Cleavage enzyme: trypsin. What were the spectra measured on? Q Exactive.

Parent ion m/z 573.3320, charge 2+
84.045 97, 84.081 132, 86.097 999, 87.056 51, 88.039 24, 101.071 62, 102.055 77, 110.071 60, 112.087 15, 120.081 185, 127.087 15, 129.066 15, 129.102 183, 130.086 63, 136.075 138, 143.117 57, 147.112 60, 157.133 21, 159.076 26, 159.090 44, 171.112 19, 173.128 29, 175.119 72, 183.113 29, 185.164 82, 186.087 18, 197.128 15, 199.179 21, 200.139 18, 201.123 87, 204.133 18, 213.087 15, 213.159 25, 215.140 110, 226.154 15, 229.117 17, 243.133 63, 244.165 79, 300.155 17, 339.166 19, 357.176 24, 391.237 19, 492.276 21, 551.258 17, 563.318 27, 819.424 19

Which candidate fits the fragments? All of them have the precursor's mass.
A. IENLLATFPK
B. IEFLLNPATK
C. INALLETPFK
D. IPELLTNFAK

IENLLATFPK, option A. Ion matches (b and y): 7 for A, 2 for B, 3 for C and 1 for D.

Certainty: 0.99
Ions assigned: 147.11 (y1), 244.17 (y2), 391.24 (y3), 492.28 (y4), 563.32 (y5), 243.13 (b2), 357.18 (b3), 129.10 (y1-H2O), 130.09 (y1-NH3), 226.15 (y2-H2O), 339.17 (b3-H2O), 215.14 (a2), 84.05 (immonium E-H2O), 84.08 (immonium K-NH3), 86.10 (immonium L/I), 87.06 (immonium N), 102.06 (immonium E), 120.08 (immonium F)